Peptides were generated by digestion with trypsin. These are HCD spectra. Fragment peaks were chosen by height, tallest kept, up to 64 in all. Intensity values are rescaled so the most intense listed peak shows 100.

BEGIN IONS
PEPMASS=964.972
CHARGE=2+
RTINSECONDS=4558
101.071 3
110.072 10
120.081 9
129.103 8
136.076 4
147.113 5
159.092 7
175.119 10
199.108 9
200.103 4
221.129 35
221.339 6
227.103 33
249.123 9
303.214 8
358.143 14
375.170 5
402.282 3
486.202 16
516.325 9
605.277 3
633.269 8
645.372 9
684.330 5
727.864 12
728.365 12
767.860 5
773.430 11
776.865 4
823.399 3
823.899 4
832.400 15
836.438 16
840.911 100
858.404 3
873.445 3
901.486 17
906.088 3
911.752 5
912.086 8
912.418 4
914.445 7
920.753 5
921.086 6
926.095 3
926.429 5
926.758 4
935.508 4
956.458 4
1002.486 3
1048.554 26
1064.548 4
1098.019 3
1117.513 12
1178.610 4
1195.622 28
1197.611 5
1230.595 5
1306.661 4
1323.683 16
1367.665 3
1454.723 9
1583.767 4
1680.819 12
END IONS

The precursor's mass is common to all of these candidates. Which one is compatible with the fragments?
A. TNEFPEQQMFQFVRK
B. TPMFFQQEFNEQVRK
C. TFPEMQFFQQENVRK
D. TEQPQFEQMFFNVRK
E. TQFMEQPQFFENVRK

Answer: C, TFPEMQFFQQENVRK. Matching b and y ions: 4 for A, 6 for B, 17 for C, 5 for D and 6 for E.

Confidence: very strong, 99%
Annotation: 101.07 imm(Q), 120.08 imm(F), 129.10 y1-H2O, 147.11 y1, 199.11 internal PE-CO, 221.13 a2, 227.10 internal PE, 249.12 b2, 303.21 y2, 358.14 internal PEM, 402.28 y3, 486.20 internal PEMQ, 516.33 y4, 633.27 internal PEMQF, 645.37 y5, 727.86 y11^2, 728.37 y11^2 13C, 773.43 y6, 832.40 y13-NH3^2, 840.91 y13^2, 901.49 y7, 914.45 y14^2, 956.46 prec-NH3^2, 1048.55 y8, 1195.62 y9, 1306.66 y10-NH3, 1323.68 y10, 1454.72 y11, 1583.77 y12, 1680.82 y13